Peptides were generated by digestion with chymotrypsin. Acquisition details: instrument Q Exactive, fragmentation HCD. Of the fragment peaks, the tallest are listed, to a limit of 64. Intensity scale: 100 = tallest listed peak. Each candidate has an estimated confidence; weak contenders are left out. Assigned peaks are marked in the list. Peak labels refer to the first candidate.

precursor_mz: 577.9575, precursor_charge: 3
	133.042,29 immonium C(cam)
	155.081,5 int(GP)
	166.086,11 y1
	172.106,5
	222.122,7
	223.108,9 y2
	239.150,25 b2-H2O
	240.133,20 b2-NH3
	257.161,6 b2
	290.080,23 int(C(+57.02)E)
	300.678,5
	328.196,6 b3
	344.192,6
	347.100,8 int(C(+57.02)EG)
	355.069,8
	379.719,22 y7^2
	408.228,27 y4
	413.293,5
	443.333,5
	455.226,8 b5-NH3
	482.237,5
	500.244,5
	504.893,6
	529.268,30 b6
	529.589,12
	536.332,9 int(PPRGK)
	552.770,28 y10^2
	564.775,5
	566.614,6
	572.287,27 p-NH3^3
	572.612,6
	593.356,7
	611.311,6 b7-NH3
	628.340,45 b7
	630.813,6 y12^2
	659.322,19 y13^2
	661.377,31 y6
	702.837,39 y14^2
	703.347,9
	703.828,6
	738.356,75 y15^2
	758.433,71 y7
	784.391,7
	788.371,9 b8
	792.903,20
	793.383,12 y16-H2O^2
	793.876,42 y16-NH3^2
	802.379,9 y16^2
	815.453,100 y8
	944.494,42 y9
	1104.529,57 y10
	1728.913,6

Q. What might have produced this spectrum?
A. KQASGGVC(+57.02)EGPPRGKGF, probability 0.99

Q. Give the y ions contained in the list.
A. y1, y2, y4, y6, y7, y8, y9, y10, y12, y13, y14, y15 and y16.

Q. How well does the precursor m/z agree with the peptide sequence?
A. The calculated m/z equals 577.9580; accordingly, the error equals -0.9 ppm.

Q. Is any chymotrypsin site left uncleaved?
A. None were missed.

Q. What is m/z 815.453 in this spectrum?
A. The peak at m/z 815.453 is assigned to y8, which represents the last 8 residues (GPPRGKGF), charge 1+.